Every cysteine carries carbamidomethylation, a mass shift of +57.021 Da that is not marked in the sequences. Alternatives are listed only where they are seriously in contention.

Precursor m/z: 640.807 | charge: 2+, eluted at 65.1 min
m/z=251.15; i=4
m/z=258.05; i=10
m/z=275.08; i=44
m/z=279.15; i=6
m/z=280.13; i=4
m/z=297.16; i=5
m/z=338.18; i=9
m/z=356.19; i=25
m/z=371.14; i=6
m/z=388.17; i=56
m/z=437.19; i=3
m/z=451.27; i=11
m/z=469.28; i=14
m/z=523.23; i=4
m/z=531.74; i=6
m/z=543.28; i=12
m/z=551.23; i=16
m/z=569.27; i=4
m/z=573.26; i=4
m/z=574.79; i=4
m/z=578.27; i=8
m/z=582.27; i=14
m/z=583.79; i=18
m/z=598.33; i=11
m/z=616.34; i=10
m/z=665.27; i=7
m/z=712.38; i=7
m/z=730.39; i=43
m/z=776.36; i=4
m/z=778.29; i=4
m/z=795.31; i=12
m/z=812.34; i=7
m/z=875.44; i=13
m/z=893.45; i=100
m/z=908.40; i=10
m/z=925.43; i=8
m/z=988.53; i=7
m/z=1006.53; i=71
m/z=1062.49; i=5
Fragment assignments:
356.19	y3 +HTV
469.28	y4 +I
616.34	y5 +F
730.39	y6 +N
893.45	y7 +Y
1006.53	y8 +L
583.79	y9++ +C
275.08	b2 +NC
388.17	b3 +L
551.23	b4 +Y
665.27	b5 +N
812.34	b6 +F
925.43	b7 +I
1062.49	b8 +H
531.74	b8++
582.27	b9++ +T
338.18	y3-H2O
451.27	y4-H2O
598.33	y5-H2O
712.38	y6-H2O
875.44	y7-H2O
988.53	y8-H2O
258.05	b2-NH3
371.14	b3-NH3
795.31	b6-NH3
908.40	b7-NH3
523.23	b8-NH3++
251.15	internal IH
437.19	internal CLY
Interpretation: NCLYNFIHTV
Match confidence: 0.99
Lower-ranked matches: n/a
Modifications: only the fixed ones | Molecular formula: C58H85N15O16S | Bond coverage: 9 of 9 | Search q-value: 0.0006 | From protein: Serine-repeat antigen protein 6 (SERA6, Q9TY96) | Position in protein: 856-865 | Taxon: Plasmodium falciparum | Precursor neutral mass: 1279.599 Da | Peptide ends: one end was not made by the enzyme

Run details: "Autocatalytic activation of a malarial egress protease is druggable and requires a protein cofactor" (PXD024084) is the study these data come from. The biological source of the sample is Plasmodium falciparum 3D7. Sample details: material: schizonts (in human erythrocytes); extract: anti-HA immunoprecipitate, SDS-PAGE gel band; fraction: gel band A. Enzyme used for proteolysis: trypsin. The spectra come from Orbitrap Fusion Lumos, and fragmentation was by CID.